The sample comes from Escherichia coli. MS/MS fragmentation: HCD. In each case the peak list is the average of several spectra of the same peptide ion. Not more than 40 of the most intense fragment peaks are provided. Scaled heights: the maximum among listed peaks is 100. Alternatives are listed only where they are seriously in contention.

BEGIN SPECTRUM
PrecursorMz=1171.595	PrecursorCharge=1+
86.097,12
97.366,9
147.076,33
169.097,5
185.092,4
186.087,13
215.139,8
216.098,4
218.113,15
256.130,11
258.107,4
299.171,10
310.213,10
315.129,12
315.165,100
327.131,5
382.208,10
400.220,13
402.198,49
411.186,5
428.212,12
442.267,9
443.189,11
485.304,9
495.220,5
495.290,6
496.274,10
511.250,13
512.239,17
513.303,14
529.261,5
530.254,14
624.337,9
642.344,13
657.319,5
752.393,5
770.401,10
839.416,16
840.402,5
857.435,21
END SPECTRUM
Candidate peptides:
#1 LTLNAEQSPAQ, very high, 99%
Intensity explained: 84%
Bonds covered: 8 of 10
Source protein: Cytoskeleton protein RodZ (rodZ, P27434)
Residues: 327-337
Order not shown by the fragments: L1-T2, L3-N4
Fragment assignments:
| m/z | ion |
|---|---|
| 147.076 | y1 |
| 218.113 | y2 |
| 315.165 | y3 |
| 402.198 | y4 |
| 530.254 | y5 |
| 215.139 | b2 |
| 442.267 | b4 |
| 513.303 | b5 |
| 642.344 | b6 |
| 770.401 | b7 |
| 857.435 | b8 |
| 495.290 | b5-H2O |
| 496.274 | b5-NH3 |
| 624.337 | b6-H2O |
| 752.393 | b7-H2O |
| 839.416 | b8-H2O |
| 840.402 | b8-NH3 |
| 485.304 | a5 |
| 169.097 | int. PA |
| 185.092 | int. SP |
| 186.087 | int. NA |
| 216.098 | int. QS |
| 256.130 | int. SPA |
| 258.107 | int. EQ |
| 299.171 | int. LNA |
| 315.129 | int. NAE |
| 400.220 | int. TLNA |
| 428.212 | int. LNAE |
| 443.189 | int. NAEQ |
| 86.097 | imm. L/I |